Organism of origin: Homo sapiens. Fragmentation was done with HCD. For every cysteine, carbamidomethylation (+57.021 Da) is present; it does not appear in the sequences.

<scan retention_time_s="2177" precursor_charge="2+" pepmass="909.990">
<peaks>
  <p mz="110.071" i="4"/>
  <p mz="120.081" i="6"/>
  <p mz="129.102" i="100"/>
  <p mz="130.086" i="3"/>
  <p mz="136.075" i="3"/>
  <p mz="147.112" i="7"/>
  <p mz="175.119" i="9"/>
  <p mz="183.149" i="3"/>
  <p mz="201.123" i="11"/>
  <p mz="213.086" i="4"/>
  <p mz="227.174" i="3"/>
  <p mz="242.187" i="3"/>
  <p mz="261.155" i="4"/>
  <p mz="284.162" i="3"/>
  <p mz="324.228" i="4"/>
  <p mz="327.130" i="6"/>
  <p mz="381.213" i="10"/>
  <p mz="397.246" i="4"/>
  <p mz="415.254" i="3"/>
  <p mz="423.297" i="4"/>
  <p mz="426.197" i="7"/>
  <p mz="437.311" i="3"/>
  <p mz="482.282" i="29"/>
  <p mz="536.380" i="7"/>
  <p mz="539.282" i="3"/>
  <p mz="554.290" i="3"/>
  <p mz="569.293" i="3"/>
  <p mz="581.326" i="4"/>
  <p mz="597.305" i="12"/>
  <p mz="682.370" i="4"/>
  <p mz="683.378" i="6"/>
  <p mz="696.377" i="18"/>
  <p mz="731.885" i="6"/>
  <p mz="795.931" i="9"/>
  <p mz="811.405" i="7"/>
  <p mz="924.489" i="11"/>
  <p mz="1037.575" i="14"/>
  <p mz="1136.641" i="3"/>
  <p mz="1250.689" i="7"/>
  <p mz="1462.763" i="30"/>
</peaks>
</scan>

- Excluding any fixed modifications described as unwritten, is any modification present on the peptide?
  Yes, this peptide carries deamidation on N12.

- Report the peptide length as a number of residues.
  Peptide length = 16 residues.

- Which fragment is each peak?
  110.071 is imm H; 175.119 is y1; 201.123 is a2; 213.086 is PD internal; 227.174 is LL internal; 242.187 is IK internal; 327.130 is PDN internal; 426.197 is PDNV internal; 482.282 is y4; 539.282 is PDNVL internal; 569.293 is b5; 597.305 is y5; 696.377 is y6; 731.885 is y13++; 795.931 is y14++; 811.405 is y7; 924.489 is y8; 1037.575 is y9; 1136.641 is y10; 1250.689 is y11; 1462.763 is y13

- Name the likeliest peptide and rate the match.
  DIKPDNVLLDVN[Deamidated]GHIR
Confidence in the match: 99%

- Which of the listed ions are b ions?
  b5.

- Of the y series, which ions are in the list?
  y1, y4, y5, y6, y7, y8, y9, y10, y11, y13 and y14.

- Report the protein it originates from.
  Serine/threonine-protein kinase MRCK beta (CDC42BPB, Q9Y5S2), residues 200 to 215.